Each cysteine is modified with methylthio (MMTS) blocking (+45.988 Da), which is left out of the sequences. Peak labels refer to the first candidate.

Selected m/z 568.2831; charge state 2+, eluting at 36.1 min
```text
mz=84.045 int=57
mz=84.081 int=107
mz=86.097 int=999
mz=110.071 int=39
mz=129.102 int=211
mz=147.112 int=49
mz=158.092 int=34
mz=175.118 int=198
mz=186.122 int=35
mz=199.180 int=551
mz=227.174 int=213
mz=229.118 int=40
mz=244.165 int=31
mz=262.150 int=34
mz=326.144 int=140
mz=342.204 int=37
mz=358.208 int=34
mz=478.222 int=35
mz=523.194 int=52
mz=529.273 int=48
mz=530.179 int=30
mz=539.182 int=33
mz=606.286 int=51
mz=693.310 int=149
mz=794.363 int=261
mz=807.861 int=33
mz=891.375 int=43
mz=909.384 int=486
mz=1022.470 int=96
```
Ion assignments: immonium E-H2O = 84.045; immonium L/I = 86.097; y1-NH3 = 158.092; y1 = 175.118; a2 = 199.180; b2 = 227.174; internal LD = 229.118; y2 = 262.150; b3 = 342.204; y4 = 478.222; y5 = 606.286; y6 = 693.310; y7 = 794.363; y8-H2O = 891.375; y8 = 909.384; y9 = 1022.470
Proposed sequence: ILDTSQSESR [almost certain, 99%]
Modifications: none; Chemical formula: C45H78N14O20; Error: -0.0 ppm; Bond coverage: 8 of 9; Protein match: Pre-mRNA-splicing factor SNU114 (SNU114, P36048); Order not fixed by the main ion series: S7-E8

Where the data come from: The sample is from Saccharomyces cerevisiae. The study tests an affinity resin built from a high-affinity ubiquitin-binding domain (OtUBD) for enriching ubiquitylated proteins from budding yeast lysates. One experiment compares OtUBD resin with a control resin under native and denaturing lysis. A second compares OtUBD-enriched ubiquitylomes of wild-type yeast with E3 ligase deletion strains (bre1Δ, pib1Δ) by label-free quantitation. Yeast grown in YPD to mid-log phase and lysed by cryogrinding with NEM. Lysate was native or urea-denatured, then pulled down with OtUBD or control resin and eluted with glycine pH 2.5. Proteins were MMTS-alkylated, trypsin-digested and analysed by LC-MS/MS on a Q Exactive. Sample details: material: whole cell lysate, affinity pulldown eluate; medium: YPD; time: mid-exponential phase. Cleavage enzyme: trypsin. These spectra were measured on Q Exactive.